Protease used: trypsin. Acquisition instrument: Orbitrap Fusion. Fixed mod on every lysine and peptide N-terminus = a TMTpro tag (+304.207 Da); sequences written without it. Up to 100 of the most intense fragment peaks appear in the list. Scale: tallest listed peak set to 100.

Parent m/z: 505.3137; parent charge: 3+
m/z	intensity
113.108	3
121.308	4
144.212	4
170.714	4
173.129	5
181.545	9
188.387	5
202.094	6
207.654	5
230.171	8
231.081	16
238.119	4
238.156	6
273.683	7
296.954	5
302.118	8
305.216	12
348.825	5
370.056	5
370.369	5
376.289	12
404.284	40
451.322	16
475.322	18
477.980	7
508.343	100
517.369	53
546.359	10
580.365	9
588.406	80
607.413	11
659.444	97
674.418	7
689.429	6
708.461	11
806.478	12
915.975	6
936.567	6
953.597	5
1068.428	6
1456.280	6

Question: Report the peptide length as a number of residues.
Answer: Length: 9 residues.

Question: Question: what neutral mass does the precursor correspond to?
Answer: With 1.00728 as the proton mass, (m/z − 1.00728) × 3 = 1512.919 Da.

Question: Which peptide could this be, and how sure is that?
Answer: VIAAM[+15.9949]TVGK
Assignment confidence: 98%

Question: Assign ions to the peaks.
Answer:
y_2 508.343
b_4 659.444
b_3 588.406
b_2 517.369
b_1 404.284
y_1 451.322
b_5 806.478
intact tag 305.216
a_1 376.289
y_3 607.413
y_4 708.461

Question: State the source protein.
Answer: AP-2 complex subunit beta (Ap2b1, Q9DBG3), residues 37 to 45.